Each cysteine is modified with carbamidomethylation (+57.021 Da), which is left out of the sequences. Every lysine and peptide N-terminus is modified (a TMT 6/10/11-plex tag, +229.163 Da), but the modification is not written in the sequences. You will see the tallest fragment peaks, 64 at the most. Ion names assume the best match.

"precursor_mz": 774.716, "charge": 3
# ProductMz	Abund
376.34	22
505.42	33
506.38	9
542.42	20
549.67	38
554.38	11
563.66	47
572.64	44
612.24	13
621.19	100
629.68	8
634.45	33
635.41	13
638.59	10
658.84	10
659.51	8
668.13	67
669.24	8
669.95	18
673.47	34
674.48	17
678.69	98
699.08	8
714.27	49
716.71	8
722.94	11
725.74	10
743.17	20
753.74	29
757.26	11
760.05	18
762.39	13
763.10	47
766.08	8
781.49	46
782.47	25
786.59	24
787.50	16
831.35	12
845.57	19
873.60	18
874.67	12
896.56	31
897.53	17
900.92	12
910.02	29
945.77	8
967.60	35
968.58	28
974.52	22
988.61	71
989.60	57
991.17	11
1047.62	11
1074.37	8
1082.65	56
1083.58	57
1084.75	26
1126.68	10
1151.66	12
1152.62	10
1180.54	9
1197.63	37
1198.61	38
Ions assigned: 376.34 y1 +K, 505.42 y2 +E, 634.45 y3 +E, 781.49 y4 +F, 896.56 y5 +D, 967.60 y6 +A, 1082.65 y7 +D, 1197.63 y8 +N[Deamidated], 668.13 y9^2 +H, 725.74 y10^2 +D, 542.42 b3 +LAQ, 673.47 b4 +M, 786.59 b5 +I, 873.60 b6 +S, 988.61 b7 +D, 563.66 b8^2 +H, 621.19 b9^2 +N[Deamidated], 678.69 b10^2 +D, 714.27 b11^2 +A, 760.05 y11-18^2, 554.38 b8-18^2, 762.39 b12-18^2, 506.38 y2 M+1, 635.41 y3 M+1, 674.48 b4 M+1, 782.47 y4 M+1, 787.50 b5 M+1, 874.67 b6 M+1, 897.53 y5 M+1, 989.60 b7 M+1
Peptide: LAQMISDHN[Deamidated]DADFEEK
Chance of being right: 0.98
Not ruled out: none found
Modifications: deamidation on N9; Formula: C94[13C]8H158N22[15N]2O35S; Matched intensity: 63%; Bond coverage: 13 of 15; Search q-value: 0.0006; Protein: Ubiquitin-associated protein 2-like (UBAP2L, Q14157); Taxon: Homo sapiens; Observed mass: 2321.126 Da; Residues the ladder does not order: L1-Q3

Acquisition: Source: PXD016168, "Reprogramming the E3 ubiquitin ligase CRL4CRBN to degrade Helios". Derived from Homo sapiens. Sample details: run type: fraction series; strain: Jurkat; material: cells; health: T-cell acute lymphoblastic leukemia cell line; time: 4 hours; tmt channels: vehicle (DMSO) x3, ALV1 1 µM, ALV2 1 µM; fraction: 19. The protein sample was treated with trypsin for digestion. The peptide ions were fragmented by CID; the mass spectrometer was Orbitrap Fusion Lumos. Expect fragment mass errors of up to 0.5 m/z.